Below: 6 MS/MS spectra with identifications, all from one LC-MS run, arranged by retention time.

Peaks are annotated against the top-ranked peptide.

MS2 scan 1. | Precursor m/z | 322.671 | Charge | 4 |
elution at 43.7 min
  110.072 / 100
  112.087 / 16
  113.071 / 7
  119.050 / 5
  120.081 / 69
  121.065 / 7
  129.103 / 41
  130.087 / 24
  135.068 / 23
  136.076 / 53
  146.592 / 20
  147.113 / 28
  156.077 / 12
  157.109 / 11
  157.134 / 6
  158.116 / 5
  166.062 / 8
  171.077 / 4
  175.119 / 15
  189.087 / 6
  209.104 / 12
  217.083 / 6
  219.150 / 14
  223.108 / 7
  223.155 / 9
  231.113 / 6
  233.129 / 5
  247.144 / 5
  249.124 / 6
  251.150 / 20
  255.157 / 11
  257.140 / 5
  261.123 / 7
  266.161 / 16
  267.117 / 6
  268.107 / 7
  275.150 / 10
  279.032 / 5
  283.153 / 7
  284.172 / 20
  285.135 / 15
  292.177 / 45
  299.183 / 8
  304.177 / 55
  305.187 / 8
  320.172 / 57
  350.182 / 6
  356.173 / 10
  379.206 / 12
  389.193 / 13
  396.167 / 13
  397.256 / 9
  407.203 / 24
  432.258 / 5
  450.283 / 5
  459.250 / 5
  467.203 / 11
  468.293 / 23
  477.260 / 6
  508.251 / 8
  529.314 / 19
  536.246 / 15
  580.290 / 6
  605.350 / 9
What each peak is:
147.113 → y_1 +K
284.172 → y_2 +H
397.256 → y_3 +L
468.293 → y_4 +A
605.350 → y_5 +H
320.172 → b_2 +RY
407.203 → b_3 +S
536.246 → b_4 +E
129.103 → y_1-18
130.087 → y_1-17
266.161 → y_2-18
450.283 → y_4-18
389.193 → b_3-18
292.177 → a_2
379.206 → a_3
508.251 → a_4
189.087 → internal-SE-28
209.104 → internal-HA
217.083 → internal-SE
223.155 → internal-LH-28
251.150 → internal-LH
257.140 → internal-FH-28
285.135 → internal-FH
356.173 → internal-FHA
459.250 → internal-HALH
110.072 → Imm-H
112.087 → Imm-R-17
120.081 → Imm-F
136.076 → Imm-Y
Best match: RYSEFHALHK - secure, 99%
Calculated monoisotopic mass: 1286.6520 Da
Observed mass: 1286.655 Da

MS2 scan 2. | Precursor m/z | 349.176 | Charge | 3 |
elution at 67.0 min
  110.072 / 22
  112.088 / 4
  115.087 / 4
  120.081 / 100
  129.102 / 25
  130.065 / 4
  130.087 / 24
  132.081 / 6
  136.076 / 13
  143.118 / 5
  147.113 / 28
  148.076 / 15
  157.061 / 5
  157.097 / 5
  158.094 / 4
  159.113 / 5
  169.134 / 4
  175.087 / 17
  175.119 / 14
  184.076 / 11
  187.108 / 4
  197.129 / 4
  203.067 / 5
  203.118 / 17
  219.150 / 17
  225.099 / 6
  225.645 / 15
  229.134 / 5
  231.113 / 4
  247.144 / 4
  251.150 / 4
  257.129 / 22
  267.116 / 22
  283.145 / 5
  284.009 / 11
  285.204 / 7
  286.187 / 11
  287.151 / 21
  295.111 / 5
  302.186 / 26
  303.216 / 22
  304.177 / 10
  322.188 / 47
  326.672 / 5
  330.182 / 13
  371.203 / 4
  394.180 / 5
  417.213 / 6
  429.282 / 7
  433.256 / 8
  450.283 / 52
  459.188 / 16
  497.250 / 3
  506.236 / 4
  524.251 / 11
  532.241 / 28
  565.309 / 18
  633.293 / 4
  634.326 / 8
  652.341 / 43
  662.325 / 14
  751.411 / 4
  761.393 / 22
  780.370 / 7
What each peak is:
147.113 → y_1 +K
303.216 → y_2 +R
450.283 → y_3 +F
225.645 → y_3^2+
565.309 → y_4 +D
652.341 → y_5 +S
326.672 → y_5^2+
751.411 → y_6 +V
295.111 → b_2 +M[Oxidation]F
394.180 → b_3 +V
129.102 → y_1-18
130.087 → y_1-17
285.204 → y_2-18
286.187 → y_2-17
433.256 → y_3-17
634.326 → y_5-18
231.113 → b_2-64
330.182 → b_3-64
417.213 → b_4-64
532.241 → b_5-64
267.116 → a_2
159.113 → internal-VS-28
187.108 → internal-VS
203.067 → internal-SD
219.150 → internal-FV-28
247.144 → internal-FV
304.177 → internal-FR
506.236 → internal-SDFR
112.088 → Imm-R-17
120.081 → Imm-F
Best match: M[Oxidation]FVSDFRK - secure, 99%
Calculated monoisotopic mass: 1044.5063 Da
Species: Homo sapiens
Observed mass: 1044.506 Da

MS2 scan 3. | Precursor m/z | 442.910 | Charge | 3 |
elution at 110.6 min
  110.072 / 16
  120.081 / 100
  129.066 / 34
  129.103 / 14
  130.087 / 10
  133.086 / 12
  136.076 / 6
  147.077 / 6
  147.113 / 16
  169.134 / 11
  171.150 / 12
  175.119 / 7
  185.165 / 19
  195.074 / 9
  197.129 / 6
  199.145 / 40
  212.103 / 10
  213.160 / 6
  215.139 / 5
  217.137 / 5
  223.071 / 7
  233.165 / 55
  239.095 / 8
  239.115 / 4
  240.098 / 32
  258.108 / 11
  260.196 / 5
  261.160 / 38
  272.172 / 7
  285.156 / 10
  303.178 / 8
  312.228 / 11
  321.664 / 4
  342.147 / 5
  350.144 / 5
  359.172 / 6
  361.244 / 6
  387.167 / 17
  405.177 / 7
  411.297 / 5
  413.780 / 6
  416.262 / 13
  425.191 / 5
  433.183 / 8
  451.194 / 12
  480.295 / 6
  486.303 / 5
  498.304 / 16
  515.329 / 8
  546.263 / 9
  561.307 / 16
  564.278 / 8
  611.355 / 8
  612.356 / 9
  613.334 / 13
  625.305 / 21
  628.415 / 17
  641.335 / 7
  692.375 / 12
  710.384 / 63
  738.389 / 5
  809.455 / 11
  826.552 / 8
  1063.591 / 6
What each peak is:
147.113 → y_1 +K
260.196 → y_2 +I
361.244 → y_3 +T
498.304 → y_4 +H
613.334 → y_5 +D
710.384 → y_6 +P
809.455 → y_7 +V
258.108 → b_2 +EQ
405.177 → b_3 +F
129.103 → y_1-18
130.087 → y_1-17
480.295 → y_4-18
692.375 → y_6-18
240.098 → b_2-18
387.167 → b_3-18
350.144 → internal-PDH
451.194 → internal-PDHT
564.278 → internal-PDHTI
110.072 → Imm-H
120.081 → Imm-F
Best match: EQFLVPDHTIK - probable, 90%
Calculated monoisotopic mass: 1325.6980 Da
Species: Homo sapiens
Observed mass: 1325.708 Da

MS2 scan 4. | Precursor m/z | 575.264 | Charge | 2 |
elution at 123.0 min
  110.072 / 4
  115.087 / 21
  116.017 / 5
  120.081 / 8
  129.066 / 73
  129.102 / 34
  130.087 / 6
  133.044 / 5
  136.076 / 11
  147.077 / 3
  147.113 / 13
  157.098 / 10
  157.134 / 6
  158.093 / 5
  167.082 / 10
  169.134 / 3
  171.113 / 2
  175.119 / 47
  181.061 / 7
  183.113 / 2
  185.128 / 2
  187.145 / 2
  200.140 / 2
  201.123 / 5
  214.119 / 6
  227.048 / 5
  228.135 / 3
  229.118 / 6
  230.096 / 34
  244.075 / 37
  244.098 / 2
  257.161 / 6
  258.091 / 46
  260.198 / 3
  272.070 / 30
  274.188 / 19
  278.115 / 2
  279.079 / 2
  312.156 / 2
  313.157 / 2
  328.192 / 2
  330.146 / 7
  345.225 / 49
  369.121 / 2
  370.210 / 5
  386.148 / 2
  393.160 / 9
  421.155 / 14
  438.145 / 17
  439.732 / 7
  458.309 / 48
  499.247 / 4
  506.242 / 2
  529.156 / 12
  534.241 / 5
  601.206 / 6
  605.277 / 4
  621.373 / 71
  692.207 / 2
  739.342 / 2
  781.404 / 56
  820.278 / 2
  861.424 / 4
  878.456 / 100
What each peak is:
175.119 → y_1 +R
274.188 → y_2 +V
345.225 → y_3 +A
458.309 → y_4 +L
621.373 → y_5 +Y
781.404 → y_6 +C[Carbamidomethyl]
878.456 → y_7 +P
439.732 → y_7^2+
272.070 → b_2 +[Gln->pyro-Glu]-QC[Carbamidomethyl]
369.121 → b_3 +P
529.156 → b_4 +C[Carbamidomethyl]
158.093 → y_1-17
257.161 → y_2-17
861.424 → y_7-17
244.075 → a_2
157.134 → internal-LA-28
171.113 → internal-AV
185.128 → internal-LA
230.096 → internal-C[Carbamidomethyl]P-28
258.091 → internal-C[Carbamidomethyl]P
421.155 → internal-PC[Carbamidomethyl]Y
534.241 → internal-PC[Carbamidomethyl]YL
605.277 → internal-PC[Carbamidomethyl]YLA
133.044 → Imm-C(cam)
136.076 → Imm-Y
Best match: [Gln->pyro-Glu]-QC[Carbamidomethyl]PC[Carbamidomethyl]YLAVR - secure, 99%
Calculated monoisotopic mass: 1148.5107 Da
Observed mass: 1148.513 Da

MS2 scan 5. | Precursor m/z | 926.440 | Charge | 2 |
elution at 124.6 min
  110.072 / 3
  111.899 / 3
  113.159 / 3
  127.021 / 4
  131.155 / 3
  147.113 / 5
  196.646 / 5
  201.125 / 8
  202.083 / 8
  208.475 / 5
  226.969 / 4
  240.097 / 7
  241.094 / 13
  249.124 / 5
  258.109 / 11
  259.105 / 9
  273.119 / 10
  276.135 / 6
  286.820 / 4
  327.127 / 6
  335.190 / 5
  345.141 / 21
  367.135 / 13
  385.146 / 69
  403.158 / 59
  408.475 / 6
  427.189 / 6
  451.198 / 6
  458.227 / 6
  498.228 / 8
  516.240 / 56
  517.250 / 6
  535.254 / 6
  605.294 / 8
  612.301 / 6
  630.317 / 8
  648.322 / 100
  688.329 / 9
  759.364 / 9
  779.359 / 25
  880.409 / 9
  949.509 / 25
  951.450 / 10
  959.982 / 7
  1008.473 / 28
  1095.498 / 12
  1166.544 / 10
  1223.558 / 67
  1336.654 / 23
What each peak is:
147.113 → y_1 +K
335.190 → y_3 +TS
648.322 → y_6 +PTD
779.359 → y_7 +M
880.409 → y_8 +T
951.450 → y_9 +A
1008.473 → y_10 +G
1095.498 → y_11 +S
1166.544 → y_12 +A
1223.558 → y_13 +G
1336.654 → y_14 +I
202.083 → b_2 +[Carbamyl]-GT
259.105 → b_3 +G
403.158 → b_5 +SG
516.240 → b_6 +L
630.317 → y_6-18
241.094 → b_3-18
385.146 → b_5-18
498.228 → b_6-18
273.119 → internal-GASG
Best match: [Carbamyl]-GTGSGLIGASGATMPTDTSK - secure, 99%
Calculated monoisotopic mass: 1850.8680 Da
Species: Homo sapiens
Observed mass: 1850.865 Da

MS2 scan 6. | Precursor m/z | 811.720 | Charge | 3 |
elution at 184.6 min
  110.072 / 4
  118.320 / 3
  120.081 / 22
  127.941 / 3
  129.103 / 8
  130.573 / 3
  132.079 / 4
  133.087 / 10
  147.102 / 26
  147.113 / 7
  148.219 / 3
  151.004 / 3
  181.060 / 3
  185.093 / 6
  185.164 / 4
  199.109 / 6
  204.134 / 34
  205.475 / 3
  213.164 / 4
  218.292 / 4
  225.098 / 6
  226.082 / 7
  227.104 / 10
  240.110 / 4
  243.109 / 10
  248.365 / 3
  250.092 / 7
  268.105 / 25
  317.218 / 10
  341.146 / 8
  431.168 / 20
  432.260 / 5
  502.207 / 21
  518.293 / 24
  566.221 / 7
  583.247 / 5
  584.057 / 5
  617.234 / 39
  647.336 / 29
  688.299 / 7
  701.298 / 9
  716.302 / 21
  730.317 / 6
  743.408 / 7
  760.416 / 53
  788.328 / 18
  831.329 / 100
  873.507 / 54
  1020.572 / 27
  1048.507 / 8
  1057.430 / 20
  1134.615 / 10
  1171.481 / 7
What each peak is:
147.113 → y_1 +K
204.134 → y_2 +G
317.218 → y_3 +L
518.293 → y_5 +SN
647.336 → y_6 +E
760.416 → y_7 +L
873.507 → y_8 +L
1020.572 → y_9 +F
1134.615 → y_10 +N
268.105 → b_2 +[Carbamyl]-SH
431.168 → b_3 +Y
502.207 → b_4 +A
617.234 → b_5 +D
716.302 → b_6 +V
831.329 → b_7 +D
1057.430 → b_9 +PE
1171.481 → b_10 +N
129.103 → y_1-18
250.092 → b_2-18
240.110 → a_2
199.109 → internal-PE-28
227.104 → internal-PE
243.109 → internal-NQ
341.146 → internal-PEN
583.247 → internal-PENQN
730.317 → internal-PENQNF
110.072 → Imm-H
120.081 → Imm-F
Best match: [Carbamyl]-SHYADVDPENQNFLLESNLGK - secure, 99%
Calculated monoisotopic mass: 2432.1244 Da
Species: Homo sapiens
Observed mass: 2432.138 Da

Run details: The analysed material came from Homo sapiens. The digestion used trypsin. These are HCD spectra.